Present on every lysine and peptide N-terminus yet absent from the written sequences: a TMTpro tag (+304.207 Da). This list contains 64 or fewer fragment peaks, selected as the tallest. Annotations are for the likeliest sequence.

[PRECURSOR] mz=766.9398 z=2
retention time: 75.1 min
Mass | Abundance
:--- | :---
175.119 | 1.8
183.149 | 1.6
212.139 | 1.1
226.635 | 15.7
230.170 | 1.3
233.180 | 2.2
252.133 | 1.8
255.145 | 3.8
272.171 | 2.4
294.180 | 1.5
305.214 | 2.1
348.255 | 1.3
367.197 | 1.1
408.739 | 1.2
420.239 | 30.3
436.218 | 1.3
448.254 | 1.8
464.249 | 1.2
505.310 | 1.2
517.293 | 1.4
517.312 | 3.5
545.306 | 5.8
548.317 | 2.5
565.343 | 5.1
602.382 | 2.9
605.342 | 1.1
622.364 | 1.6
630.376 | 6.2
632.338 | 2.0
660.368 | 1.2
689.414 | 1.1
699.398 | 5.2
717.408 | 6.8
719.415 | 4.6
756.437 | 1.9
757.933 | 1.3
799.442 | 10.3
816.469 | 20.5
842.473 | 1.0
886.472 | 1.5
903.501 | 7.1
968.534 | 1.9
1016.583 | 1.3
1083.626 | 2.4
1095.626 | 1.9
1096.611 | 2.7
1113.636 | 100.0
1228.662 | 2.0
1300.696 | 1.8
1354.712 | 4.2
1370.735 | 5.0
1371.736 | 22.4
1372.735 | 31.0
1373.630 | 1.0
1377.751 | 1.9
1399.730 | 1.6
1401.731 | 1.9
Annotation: 175.119 is y(1)+, 272.171 is y(2)+, 565.343 is y(5)+, 622.364 is y(6)+, 719.415 is y(7)+, 816.469 is y(8)+, 408.739 is y(8)++, 903.501 is y(9)+, 1016.583 is y(10)+, 1113.636 is y(11)+, 420.239 is b(1)+, 517.293 is b(2)+, 630.376 is b(3)+, 717.408 is b(4)+, 968.534 is b(7)+, 255.145 is y(2)-NH3+, 548.317 is y(5)-NH3+, 605.342 is y(6)-NH3+, 799.442 is y(8)-NH3+, 886.472 is y(9)-NH3+, 1095.626 is y(11)-H2O+, 1096.611 is y(11)-NH3+, 699.398 is b(4)-H2O+, 602.382 is a(3)+, 689.414 is a(4)+, 757.933 is p-H2O++, 252.133 is PPG internal, 294.180 is PPV internal, 448.254 is PGPPV internal, 545.306 is PPGPPV internal, 305.214 is intact tag
Plausible peptides: {"DPISPPGPPVPR": 0.99}
Mods: only the fixed ones; Monoisotopic mass: 1531.8683 Da; Precursor mass error: -2.1 ppm; Explained intensity: 68%; Bond coverage: 9 of 11; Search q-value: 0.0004

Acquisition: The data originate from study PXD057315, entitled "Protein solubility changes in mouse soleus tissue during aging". The material is from Mus musculus. Recorded for this sample: run type: fraction series; material: soleus muscle; fraction: 54. Proteins were subjected to digestion with trypsin. Fragmentation was carried out by HCD, with Orbitrap Exploris 480 as the instrument.